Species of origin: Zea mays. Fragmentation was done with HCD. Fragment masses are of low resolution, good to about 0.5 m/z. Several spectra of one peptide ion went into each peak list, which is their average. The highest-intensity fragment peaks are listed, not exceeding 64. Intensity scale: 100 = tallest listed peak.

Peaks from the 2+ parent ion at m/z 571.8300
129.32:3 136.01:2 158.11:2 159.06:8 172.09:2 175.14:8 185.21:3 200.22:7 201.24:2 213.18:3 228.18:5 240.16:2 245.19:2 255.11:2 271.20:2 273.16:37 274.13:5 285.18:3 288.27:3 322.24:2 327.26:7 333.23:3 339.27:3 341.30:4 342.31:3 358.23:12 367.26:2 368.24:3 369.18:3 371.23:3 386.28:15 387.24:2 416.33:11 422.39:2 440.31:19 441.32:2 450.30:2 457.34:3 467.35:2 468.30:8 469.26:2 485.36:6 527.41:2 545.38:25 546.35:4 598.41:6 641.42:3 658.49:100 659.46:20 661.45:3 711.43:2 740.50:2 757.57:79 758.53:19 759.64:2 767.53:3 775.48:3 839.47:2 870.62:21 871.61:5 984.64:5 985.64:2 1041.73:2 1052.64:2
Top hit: TGNLVIEQLR
Assignment confidence: very strong
Next best: n/a
Modified residues: none | Backbone bonds with an ion: 9 of 9 | Order taken from the database: none
Identified fragments: 158.11 y1-17; 159.06 b2; 175.14 y1; 245.19 a3; 255.11 b3-18; 271.20 y2-17; 273.16 b3; 288.27 y2; 358.23 a4; 368.24 b4-18; 386.28 b4; 387.24 b4 iso1; 416.33 y3; 457.34 a5; 467.35 b5-18; 468.30 b5-17; 469.26 b5-17 iso1; 485.36 b5; 545.38 y4; 546.35 y4 iso1; 598.41 b6; 641.42 y5-17; 658.49 y5; 659.46 y5 iso1; 740.50 y6-17; 757.57 y6; 758.53 y6 iso1; 870.62 y7; 871.61 y7 iso1; 984.64 y8; 985.64 y8 iso1; 1041.73 y9